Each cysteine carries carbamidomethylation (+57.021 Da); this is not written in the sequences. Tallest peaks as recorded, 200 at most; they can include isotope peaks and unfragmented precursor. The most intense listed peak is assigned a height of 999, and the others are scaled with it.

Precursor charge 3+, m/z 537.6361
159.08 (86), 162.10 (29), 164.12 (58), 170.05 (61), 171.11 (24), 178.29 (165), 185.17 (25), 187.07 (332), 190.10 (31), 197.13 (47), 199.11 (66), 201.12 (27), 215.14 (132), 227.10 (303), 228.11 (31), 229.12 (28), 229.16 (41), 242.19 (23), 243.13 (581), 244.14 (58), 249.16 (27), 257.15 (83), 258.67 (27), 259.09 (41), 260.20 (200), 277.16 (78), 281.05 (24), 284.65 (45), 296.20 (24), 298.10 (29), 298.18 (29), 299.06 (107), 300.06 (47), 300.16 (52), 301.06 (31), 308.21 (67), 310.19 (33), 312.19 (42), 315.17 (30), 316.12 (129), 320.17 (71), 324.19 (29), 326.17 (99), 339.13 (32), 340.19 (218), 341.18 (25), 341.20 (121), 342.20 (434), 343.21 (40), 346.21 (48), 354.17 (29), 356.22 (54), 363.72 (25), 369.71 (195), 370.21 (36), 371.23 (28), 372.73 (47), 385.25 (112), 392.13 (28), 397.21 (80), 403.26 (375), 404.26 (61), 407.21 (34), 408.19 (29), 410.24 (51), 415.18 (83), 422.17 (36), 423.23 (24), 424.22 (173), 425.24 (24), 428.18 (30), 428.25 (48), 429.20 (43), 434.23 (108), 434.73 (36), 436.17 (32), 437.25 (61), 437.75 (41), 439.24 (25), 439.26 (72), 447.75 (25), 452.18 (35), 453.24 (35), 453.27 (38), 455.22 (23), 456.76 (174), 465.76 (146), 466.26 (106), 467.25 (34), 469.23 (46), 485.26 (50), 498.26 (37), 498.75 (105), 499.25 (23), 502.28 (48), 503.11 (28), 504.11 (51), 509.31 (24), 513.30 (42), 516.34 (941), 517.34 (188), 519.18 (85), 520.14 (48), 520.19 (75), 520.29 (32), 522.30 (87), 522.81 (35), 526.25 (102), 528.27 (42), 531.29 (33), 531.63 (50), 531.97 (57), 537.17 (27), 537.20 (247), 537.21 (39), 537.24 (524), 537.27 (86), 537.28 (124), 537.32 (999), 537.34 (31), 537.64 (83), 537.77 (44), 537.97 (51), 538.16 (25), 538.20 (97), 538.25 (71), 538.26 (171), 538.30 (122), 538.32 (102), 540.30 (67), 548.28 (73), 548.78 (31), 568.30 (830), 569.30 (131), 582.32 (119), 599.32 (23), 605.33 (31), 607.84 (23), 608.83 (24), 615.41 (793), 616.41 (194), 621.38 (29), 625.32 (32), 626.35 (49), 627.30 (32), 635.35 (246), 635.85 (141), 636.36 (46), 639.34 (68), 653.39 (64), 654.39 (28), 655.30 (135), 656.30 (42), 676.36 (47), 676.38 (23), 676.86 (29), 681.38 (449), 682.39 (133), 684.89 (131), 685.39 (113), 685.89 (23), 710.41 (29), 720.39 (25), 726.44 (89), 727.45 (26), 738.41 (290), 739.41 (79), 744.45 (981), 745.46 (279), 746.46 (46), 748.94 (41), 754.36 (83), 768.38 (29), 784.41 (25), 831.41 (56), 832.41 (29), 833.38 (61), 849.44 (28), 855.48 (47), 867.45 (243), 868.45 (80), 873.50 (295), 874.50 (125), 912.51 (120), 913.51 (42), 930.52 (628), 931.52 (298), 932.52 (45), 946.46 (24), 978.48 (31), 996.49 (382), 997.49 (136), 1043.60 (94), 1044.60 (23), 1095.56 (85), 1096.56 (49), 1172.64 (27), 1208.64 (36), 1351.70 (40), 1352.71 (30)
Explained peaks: 260.20 y2 +IK, 403.26 y3 +E[+14.0157], 516.34 y4 +I, 258.67 y4(2+), 615.41 y5 +V, 308.21 y5(2+), 744.45 y6 +E, 372.73 y6(2+), 873.50 y7 +E, 437.25 y7(2+), 930.52 y8 +G, 465.76 y8(2+), 1043.60 y9 +I, 522.30 y9(2+), 1172.64 y10 +E, 635.35 y11(2+) +P, 684.89 y12(2+) +V, 243.13 b2 +IE, 342.20 b3 +V, 439.26 b4 +P, 568.30 b5 +E, 681.38 b6 +I, 738.41 b7 +G, 867.45 b8 +E, 996.49 b9 +E, 1095.56 b10 +V, 1208.64 b11 +I, 1351.70 b12 +E[+14.0157], 242.19 y2-H2O, 385.25 y3-H2O, 726.44 y6-H2O, 363.72 y6-H2O(2+), 855.48 y7-H2O, 428.25 y7-H2O(2+), 912.51 y8-H2O, 456.76 y8-H2O(2+), 513.30 y9-H2O(2+), 626.35 y11-H2O(2+), 324.19 b3-H2O, 720.39 b7-H2O, 849.44 b8-H2O, 978.48 b9-H2O, 215.14 a2, 540.30 a5, 653.39 a6, 710.41 a7, 531.63 p-H2O(3+), 537.64 p(3+), 159.08 GE-CO internal, 171.11 IG internal, 187.07 GE internal, 197.13 VP internal, 199.11 PE-CO internal, 201.12 EV-CO internal, 227.10 PE internal, 229.12 EV internal, 229.16 IE[+14.0157]-CO internal, 257.15 IE[+14.0157] internal, 259.09 EE internal, 298.10 GEE-H2O internal, 300.16 EIG internal, 316.12 GEE internal, 326.17 EVP internal, 340.19 PEI internal, 356.22 VIE[+14.0157] internal, 397.21 PEIG internal, 415.18 GEEV internal, 429.20 EIGE internal, 455.22 EVPE internal, 485.26 EVIE[+14.0157] internal, 526.25 PEIGE internal, 655.30 PEIGEE internal, 228.11 PE internal M+1, 244.14 b2 M+1, 343.21 b3 M+1, 404.26 y3 M+1, 437.75 y7(2+) M+1, 466.26 y8(2+) M+1, 517.34 y4 M+1, 522.81 y9(2+) M+1, 531.97 p-H2O(3+) M+1, 537.97 p(3+) M+1, 569.30 b5 M+1, 616.41 y5 M+1, 635.85 y11(2+) M+1, 636.36 y11(2+) M+2, 654.39 a6 M+1, 656.30 PEIGEE internal M+1, 682.39 b6 M+1, 685.39 y12(2+) M+1, 685.89 y12(2+) M+2, 727.45 y6-H2O M+1, 739.41 b7 M+1, 745.46 y6 M+1, 746.46 y6 M+2, 868.45 b8 M+1, 874.50 y7 M+1, 913.51 y8-H2O M+1, 931.52 y8 M+1, 932.52 y8 M+2, 997.49 b9 M+1, 1044.60 y9 M+1, 1096.56 b10 M+1, 1352.71 b12 M+1
Sequences that fit: {"IEVPEIGEEVIE[+14.0157]IK": "90%"}
Mods: methylation on E12 | Formula: C73H123N15O25 | Calculated mass: 1609.8815 Da | Residues the ladder does not order: I1-E2, I13-K14

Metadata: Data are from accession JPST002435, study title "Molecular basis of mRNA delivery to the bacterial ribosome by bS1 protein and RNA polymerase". Sample origin: Escherichia coli. Recorded for this sample: fraction: peptide SEC fraction 9. The sample was digested using trypsin. Recorded with HCD fragmentation (instrument: Orbitrap Fusion Lumos).